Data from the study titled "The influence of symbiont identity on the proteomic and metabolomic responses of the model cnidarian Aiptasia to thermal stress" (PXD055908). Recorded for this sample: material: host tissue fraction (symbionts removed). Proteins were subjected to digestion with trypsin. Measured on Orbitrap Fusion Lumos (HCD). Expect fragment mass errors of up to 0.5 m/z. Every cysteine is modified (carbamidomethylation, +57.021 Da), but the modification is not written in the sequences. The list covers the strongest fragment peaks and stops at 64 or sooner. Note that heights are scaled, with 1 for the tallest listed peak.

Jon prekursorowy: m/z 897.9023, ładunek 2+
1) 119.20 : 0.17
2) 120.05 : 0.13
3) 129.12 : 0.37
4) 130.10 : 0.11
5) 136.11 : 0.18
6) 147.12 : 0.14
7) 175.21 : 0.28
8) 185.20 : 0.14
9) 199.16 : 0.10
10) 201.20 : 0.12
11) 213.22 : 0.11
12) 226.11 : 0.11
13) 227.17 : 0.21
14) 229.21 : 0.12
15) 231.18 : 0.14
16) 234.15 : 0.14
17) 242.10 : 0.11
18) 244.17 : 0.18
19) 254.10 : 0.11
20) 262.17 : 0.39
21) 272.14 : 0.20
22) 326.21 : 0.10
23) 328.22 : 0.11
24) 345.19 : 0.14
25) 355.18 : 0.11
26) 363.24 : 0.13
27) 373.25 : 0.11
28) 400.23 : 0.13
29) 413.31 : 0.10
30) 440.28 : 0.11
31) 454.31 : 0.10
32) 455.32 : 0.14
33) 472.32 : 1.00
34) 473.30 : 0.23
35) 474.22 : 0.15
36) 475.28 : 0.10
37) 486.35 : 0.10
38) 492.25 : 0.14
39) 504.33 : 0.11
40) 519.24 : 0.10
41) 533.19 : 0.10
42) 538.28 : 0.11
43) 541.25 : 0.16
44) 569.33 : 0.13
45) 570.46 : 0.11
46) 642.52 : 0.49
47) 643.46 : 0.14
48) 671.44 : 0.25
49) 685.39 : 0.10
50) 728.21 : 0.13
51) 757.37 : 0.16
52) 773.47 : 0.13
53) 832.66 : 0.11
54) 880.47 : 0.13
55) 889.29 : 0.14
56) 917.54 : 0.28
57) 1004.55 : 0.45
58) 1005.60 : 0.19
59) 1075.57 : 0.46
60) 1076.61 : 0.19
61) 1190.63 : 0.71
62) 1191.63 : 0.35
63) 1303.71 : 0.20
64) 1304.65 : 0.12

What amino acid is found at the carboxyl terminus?
It is arginine (R).

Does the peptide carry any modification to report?
No, none.

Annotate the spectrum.
175.21: y1
472.32: y4
642.52: y6
757.37: y7
917.54: y8
1004.55: y9
1075.57: y10
1190.63: y11
1303.71: y12
363.24: b3
492.25: b4
454.31: y4-H2O
455.32: y4-NH3
345.19: b3-H2O
773.47: b7-H2O
234.15: a2
244.17: b2-H2O or y2-H2O
262.17: y2 or b2
473.30: y4 13C
643.46: y6 13C
1005.60: y9 13C
1076.61: y10 13C
1191.63: y11 13C
1304.65: y12 13C

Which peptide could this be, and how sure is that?
TCTEIDASCDGIPLSR
P(correct): 98%